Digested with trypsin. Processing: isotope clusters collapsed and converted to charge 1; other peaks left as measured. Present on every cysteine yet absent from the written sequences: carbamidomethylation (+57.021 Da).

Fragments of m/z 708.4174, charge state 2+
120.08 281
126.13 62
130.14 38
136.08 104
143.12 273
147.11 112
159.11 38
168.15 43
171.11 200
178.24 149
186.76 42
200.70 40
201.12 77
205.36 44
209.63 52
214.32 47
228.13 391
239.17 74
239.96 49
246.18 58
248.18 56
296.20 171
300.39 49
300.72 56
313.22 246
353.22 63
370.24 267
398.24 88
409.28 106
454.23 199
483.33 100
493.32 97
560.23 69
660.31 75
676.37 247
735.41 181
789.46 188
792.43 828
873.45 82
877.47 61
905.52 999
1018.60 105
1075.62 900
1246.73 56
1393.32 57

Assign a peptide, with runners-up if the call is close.
GLGLGILGGMTSLVK
Match probability: 99%
Other possibilities: none

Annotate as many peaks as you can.
147.11 y1, 246.18 y2, 735.41 y7, 792.43 y8, 905.52 y9, 1018.60 y10, 1075.62 y11, 171.11 b2, 228.13 b3, 398.24 b5, 493.32 b6-H2O, 143.12 a2, 370.24 a5, 201.12 SL internal

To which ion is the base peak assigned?
That peak, m/z 905.52, is y9: the last 9 residues (LGGMTSLVK), charge 1+.

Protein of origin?
LOW QUALITY PROTEIN: intermembrane lipid transfer protein Vps13D (LOC118266791, A0A9R0F3J5, Spodoptera frugiperda), residues 3993 to 4007; the same sequence is also encoded elsewhere (other genes: 2).

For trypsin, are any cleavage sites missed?
No.

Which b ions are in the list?
b2, b3 and b5.